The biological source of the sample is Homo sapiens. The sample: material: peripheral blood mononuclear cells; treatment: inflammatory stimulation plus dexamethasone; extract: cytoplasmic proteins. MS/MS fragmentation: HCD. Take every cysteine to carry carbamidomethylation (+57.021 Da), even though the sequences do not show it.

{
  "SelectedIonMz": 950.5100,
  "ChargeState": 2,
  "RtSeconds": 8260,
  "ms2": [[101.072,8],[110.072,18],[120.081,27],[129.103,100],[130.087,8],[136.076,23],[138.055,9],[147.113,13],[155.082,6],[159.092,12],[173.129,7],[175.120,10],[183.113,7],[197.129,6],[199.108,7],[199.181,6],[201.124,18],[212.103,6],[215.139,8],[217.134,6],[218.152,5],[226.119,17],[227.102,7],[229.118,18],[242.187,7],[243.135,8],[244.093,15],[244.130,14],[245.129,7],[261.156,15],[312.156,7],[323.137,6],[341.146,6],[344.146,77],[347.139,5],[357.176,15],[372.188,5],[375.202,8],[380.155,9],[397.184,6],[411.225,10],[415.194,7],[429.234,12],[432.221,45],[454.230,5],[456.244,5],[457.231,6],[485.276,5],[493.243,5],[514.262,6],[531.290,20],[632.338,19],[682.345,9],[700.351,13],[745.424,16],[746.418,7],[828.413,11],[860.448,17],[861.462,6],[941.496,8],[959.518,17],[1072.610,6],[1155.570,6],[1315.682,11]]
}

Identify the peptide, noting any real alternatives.
1. IDDLKDQIVDLTVGNNK | probable, 90%

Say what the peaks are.
  101.072 imm Q
  129.103 y1-H2O
  130.087 y1-NH3
  147.113 y1
  197.129 internal LT-H2O
  201.124 a2
  215.139 internal LT
  229.118 b2
  242.187 internal LK
  244.093 internal DQ
  244.130 y2-NH3
  261.156 y2
  344.146 b3
  357.176 internal DQI
  372.188 internal KDQ
  375.202 y3
  415.194 y4-NH3
  429.234 a4
  432.221 y4
  456.244 internal DQIV
  457.231 b4
  485.276 internal LKDQ
  514.262 y5-NH3
  531.290 y5
  632.338 y6
  682.345 b6-H2O
  700.351 b6
  745.424 y7
  828.413 b7
  860.448 y8
  941.496 b8
  959.518 y9
  1072.610 y10
  1315.682 y12

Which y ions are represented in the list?
y1, y2, y3, y4, y5, y6, y7, y8, y9, y10 and y12.